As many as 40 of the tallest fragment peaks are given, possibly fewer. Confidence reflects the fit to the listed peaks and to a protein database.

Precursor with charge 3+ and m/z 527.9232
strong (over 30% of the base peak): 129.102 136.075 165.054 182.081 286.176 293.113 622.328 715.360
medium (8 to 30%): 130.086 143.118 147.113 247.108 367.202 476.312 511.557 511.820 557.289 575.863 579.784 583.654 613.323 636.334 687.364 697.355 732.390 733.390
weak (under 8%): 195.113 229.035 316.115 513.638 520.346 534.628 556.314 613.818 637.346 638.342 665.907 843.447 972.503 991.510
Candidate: KSEEQLKEEGIEY
Probability: 0.99
Elemental formula: C68H108N16O27 | Mass error: -5.8 ppm | Share of listed intensity explained: 38% | Bond coverage: 6 of 12 | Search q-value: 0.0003
Peak labels: 136.075 immonium Y | 182.081 y1 | 293.113 y2-H2O | 316.115 int(EEG) | 579.784 b10²⁺ | 636.334 b11²⁺ | 687.364 a6 | 697.355 b6-H2O | 715.360 b6 | 843.447 b7 | 972.503 b8

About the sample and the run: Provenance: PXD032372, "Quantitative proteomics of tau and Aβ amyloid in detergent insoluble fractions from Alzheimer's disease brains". Origin (species): Homo sapiens. Protein digestion was performed with Lys-N. Fragmentation: HCD; instrument: Orbitrap Eclipse.